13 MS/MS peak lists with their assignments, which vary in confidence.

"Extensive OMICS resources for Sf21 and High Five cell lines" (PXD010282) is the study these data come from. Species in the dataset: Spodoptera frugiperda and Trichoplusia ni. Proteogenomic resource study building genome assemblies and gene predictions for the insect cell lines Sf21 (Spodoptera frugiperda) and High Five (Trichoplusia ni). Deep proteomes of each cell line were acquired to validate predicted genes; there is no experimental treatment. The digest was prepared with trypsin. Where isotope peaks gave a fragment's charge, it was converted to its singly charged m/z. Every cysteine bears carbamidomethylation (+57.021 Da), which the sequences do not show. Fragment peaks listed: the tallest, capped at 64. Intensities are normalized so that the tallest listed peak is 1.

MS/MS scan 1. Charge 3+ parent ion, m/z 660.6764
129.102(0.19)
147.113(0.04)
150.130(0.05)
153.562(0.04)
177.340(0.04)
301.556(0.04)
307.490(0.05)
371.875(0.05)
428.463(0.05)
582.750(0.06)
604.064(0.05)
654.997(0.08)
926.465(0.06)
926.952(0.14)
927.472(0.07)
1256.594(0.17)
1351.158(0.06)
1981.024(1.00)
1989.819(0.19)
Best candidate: unassigned
Observed mass: 1979.007 Da

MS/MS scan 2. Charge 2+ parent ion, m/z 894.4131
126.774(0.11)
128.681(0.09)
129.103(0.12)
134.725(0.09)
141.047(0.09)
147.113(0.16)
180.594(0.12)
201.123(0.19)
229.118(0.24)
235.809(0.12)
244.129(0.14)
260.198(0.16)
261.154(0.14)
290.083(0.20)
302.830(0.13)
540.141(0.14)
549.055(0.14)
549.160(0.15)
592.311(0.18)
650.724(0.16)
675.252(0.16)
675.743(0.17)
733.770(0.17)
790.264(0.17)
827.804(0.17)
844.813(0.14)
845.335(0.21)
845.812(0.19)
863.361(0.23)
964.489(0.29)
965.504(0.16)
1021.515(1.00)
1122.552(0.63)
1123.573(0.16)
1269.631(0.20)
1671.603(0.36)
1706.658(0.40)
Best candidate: no peptide assigned
Observed mass: 1786.812 Da

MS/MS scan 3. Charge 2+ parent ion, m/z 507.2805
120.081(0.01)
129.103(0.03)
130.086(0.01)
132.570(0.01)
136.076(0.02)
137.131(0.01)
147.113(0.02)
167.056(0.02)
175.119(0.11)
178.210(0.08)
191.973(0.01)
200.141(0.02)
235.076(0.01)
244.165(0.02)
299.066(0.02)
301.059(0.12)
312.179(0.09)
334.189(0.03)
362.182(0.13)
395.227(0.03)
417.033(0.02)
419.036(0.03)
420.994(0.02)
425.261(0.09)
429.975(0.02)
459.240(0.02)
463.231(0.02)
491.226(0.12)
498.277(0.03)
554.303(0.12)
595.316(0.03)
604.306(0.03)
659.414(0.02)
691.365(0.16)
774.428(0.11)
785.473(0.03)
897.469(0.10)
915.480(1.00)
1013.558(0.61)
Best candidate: not identified
Observed mass: 1012.546 Da

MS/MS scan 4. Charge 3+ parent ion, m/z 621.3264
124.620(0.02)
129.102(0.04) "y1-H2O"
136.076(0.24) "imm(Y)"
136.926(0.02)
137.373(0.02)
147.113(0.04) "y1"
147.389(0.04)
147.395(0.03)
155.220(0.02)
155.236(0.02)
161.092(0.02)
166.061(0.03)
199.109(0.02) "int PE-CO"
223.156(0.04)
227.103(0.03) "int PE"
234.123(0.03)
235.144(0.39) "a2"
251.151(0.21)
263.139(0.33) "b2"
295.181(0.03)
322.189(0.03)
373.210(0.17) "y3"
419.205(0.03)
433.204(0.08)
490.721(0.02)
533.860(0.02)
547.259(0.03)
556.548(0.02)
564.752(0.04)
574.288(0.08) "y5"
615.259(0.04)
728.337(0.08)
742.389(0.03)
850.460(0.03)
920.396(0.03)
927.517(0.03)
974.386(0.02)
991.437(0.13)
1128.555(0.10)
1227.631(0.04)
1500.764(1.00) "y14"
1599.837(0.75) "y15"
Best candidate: YVVPVRGETTSVSNPEK (80%)
Observed mass: 1860.957 Da

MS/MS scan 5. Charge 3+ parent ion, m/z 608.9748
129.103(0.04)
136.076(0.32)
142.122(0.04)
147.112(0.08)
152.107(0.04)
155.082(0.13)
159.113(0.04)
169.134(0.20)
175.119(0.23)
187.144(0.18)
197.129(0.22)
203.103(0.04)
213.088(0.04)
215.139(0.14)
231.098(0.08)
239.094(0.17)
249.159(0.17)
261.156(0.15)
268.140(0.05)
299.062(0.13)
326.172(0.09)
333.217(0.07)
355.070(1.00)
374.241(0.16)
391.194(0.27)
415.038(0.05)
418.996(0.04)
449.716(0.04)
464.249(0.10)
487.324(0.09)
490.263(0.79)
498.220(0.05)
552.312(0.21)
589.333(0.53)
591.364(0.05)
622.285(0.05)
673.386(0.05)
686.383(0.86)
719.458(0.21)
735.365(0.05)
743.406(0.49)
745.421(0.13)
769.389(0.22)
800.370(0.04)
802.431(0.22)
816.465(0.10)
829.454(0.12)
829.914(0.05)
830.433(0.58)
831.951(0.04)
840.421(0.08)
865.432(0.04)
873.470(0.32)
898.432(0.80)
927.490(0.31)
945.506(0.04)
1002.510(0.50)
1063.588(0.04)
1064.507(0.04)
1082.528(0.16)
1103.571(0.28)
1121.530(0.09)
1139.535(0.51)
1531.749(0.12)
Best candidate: not identified
Observed mass: 1823.903 Da

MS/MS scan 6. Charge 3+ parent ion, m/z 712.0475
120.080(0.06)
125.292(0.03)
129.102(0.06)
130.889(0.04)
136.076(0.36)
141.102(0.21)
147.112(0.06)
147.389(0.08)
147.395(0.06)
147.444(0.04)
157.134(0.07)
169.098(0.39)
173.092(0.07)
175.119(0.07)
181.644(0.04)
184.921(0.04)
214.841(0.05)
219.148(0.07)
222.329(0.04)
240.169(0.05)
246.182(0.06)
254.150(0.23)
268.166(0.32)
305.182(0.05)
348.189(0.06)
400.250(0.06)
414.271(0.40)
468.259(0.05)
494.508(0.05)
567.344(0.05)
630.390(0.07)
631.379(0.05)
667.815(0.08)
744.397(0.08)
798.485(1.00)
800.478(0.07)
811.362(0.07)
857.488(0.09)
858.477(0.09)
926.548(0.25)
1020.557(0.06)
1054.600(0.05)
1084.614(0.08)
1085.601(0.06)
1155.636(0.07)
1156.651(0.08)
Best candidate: no confident match
Observed mass: 2133.121 Da

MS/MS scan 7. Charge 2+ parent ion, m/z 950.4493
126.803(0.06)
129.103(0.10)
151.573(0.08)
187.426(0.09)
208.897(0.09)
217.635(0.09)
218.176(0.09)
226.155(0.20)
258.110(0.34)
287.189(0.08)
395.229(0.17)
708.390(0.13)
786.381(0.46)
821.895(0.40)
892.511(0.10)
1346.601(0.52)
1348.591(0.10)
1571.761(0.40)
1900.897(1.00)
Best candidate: not identified
Observed mass: 1898.884 Da

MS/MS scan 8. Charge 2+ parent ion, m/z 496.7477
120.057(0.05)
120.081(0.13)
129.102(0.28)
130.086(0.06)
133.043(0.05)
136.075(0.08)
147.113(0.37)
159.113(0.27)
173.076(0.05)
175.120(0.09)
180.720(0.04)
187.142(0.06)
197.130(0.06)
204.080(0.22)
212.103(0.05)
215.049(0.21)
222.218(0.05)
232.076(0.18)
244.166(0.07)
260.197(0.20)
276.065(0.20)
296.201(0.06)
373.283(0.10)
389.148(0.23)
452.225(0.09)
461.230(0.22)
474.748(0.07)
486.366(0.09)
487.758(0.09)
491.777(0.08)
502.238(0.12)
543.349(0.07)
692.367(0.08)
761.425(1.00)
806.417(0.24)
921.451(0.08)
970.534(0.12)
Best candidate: no reliable match
Observed mass: 991.481 Da

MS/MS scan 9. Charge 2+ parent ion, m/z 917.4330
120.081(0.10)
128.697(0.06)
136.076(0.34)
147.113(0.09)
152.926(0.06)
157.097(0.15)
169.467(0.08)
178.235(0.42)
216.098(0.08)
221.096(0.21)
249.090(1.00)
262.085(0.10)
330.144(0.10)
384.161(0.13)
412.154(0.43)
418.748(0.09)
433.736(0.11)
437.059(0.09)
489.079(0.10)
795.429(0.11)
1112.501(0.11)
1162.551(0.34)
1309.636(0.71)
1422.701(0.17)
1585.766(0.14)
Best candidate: none found
Observed mass: 1832.851 Da

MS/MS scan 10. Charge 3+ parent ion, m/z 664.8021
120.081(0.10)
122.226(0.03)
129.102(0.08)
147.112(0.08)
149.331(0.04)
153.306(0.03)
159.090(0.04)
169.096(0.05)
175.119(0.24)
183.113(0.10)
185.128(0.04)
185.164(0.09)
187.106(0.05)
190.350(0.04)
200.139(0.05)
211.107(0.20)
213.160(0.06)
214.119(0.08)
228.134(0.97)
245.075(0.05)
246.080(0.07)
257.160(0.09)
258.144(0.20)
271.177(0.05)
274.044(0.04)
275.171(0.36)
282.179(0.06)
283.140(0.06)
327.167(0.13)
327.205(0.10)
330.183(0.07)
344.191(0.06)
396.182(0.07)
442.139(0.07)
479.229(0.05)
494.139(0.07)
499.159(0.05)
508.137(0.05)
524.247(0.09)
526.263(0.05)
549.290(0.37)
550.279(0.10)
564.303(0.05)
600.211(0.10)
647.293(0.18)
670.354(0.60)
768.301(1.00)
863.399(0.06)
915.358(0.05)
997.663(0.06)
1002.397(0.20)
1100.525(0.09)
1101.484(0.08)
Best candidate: unassigned
Observed mass: 1991.384 Da

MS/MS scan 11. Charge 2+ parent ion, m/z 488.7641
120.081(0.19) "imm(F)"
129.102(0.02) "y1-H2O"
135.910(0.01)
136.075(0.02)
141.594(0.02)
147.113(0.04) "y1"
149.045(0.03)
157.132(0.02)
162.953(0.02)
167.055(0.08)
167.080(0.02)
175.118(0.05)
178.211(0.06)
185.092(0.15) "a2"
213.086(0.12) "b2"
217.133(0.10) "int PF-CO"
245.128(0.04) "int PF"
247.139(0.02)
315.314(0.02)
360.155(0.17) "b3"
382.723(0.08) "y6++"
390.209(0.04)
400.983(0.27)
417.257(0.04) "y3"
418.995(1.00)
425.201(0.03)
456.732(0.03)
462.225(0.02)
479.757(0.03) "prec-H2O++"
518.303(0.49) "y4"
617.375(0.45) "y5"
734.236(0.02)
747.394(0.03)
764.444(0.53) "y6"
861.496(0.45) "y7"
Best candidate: DPFVTNRK (95%)
Calculated mass: 975.5138 Da
Backbone bonds with an ion: 6 of 7
Protein match: Tyrosine-protein kinase receptor (LOC113497147, A0A7E5VW47)
Observed mass: 975.514 Da
Order taken from the database: N6-R7

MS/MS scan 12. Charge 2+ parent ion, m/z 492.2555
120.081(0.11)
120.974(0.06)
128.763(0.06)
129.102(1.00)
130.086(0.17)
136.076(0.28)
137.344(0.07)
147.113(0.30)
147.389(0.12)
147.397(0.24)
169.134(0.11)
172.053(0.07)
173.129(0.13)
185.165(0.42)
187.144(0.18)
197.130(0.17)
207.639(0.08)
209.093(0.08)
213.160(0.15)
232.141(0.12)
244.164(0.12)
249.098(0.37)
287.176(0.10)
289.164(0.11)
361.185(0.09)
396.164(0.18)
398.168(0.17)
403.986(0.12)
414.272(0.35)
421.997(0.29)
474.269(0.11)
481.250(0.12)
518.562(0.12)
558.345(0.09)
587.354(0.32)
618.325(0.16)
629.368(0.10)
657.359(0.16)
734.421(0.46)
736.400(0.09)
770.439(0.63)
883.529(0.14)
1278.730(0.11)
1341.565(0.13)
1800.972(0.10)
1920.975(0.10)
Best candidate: none found
Observed mass: 982.496 Da

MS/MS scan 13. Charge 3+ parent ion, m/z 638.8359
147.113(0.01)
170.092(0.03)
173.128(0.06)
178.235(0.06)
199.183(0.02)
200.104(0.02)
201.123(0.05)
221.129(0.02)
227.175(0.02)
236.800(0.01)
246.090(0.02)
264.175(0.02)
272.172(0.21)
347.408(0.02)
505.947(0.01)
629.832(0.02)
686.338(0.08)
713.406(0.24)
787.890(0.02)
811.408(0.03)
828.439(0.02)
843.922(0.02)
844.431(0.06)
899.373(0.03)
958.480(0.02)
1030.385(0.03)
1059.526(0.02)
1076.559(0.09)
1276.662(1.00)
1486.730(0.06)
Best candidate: no reliable match
Observed mass: 1913.486 Da